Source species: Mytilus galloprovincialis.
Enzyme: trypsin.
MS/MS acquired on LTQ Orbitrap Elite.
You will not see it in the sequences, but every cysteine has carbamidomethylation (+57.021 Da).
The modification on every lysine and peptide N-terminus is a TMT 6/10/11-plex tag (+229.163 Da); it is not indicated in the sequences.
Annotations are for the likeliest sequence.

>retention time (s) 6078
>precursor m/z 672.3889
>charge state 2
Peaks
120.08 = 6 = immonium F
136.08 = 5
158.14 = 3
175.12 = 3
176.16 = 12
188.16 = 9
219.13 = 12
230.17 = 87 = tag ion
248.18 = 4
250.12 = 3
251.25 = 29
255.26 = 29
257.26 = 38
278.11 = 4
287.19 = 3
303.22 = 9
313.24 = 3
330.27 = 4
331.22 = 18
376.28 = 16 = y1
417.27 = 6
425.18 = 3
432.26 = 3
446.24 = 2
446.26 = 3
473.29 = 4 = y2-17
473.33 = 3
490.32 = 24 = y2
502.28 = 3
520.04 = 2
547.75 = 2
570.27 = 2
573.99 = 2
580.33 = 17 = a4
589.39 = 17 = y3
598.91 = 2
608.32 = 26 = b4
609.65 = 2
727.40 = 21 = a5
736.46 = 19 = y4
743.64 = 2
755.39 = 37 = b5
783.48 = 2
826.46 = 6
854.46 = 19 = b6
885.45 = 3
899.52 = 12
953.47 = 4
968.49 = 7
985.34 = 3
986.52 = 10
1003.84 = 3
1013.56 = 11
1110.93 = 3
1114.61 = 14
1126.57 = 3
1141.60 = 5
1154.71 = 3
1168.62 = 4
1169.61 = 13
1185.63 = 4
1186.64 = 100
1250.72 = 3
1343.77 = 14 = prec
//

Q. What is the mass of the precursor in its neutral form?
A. Result 1342.763 Da; calc: (m/z − 1.00728) × 2.

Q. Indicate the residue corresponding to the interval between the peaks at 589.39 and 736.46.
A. They sit 147.07 apart, and that matches phenylalanine (F) (residue mass 147.07).

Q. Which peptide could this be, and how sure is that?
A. SSGFFVNK [fairly confident]